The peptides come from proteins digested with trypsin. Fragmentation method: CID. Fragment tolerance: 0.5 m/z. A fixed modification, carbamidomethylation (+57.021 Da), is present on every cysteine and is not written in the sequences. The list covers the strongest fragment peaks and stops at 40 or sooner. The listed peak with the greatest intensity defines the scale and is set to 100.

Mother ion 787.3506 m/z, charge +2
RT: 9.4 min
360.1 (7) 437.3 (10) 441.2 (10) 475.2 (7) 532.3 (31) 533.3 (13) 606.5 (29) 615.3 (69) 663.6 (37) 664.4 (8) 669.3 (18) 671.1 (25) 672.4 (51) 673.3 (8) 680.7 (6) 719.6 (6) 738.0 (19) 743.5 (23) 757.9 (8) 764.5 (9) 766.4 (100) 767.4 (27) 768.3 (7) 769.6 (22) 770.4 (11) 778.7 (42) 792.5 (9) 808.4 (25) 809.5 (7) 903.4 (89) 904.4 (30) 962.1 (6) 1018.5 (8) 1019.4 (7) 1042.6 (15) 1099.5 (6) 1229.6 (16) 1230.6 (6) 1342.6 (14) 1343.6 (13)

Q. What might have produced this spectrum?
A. VMNPNDHPHGGGEGR, 99%

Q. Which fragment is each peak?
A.
ion	m/z
y(5)	475.2
y(6)	532.3
y(6) 13C	533.3
y(12)-H2O²⁺	606.5
y(12)²⁺	615.3
y(7)	669.3
y(13)²⁺	672.4
y(14)²⁺	738.0
y(8)	766.4
y(8) 13C	767.4
precursor-H2O²⁺	778.7
b(7)	808.4
b(7) 13C	809.5
y(9)	903.4
y(9) 13C	904.4
y(10)	1018.5
b(9)	1042.6
b(10)	1099.5
y(12)	1229.6
y(12) 13C	1230.6
b(13)	1342.6
y(13)	1343.6

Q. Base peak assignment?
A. Ion: y(8). m/z: 766.4. Corresponds to the last 8 residues (PHGGGEGR), charge 1+.

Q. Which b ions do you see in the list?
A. b7, b9, b10 and b13.